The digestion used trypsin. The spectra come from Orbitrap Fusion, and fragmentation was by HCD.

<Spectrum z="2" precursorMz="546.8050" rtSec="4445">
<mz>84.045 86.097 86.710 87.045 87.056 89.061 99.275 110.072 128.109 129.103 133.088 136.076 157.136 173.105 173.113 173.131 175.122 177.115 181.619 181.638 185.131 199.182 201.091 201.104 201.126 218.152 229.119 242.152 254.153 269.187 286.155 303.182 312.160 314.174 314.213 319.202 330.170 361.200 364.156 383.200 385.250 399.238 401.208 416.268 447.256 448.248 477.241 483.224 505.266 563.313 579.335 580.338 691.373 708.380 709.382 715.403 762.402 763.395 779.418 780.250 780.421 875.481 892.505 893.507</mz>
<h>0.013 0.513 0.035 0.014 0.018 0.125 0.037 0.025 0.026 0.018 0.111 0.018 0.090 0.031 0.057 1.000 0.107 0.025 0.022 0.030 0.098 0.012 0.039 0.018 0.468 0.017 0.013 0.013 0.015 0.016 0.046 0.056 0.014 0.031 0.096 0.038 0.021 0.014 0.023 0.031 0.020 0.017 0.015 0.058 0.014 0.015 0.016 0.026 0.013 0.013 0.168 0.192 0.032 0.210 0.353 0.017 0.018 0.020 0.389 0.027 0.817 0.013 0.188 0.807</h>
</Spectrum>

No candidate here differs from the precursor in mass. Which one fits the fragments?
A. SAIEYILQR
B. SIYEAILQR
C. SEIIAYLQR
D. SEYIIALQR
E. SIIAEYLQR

SIIAEYLQR, listed as E.

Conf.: 99%
Fragment annotation: {"E-H2O immonium": 84.045, "L/I immonium": 86.097, "Y immonium": 136.076, "int(IA-CO)": 157.136, "a2": 173.131, "y1": 175.122, "int(IA)": 185.131, "int(AE)": 201.091, "b2": 201.126, "int(LQ)": 242.152, "y2-NH3": 286.155, "y2": 303.182, "int(IAE)": 314.174, "b3": 314.213, "int(AEY)": 364.156, "b4": 385.250, "y3-NH3": 399.238, "y3": 416.268, "int(IAEY)": 477.241, "y4": 579.335, "y5": 708.380, "y6": 779.418, "y7-NH3": 875.481, "y7": 892.505}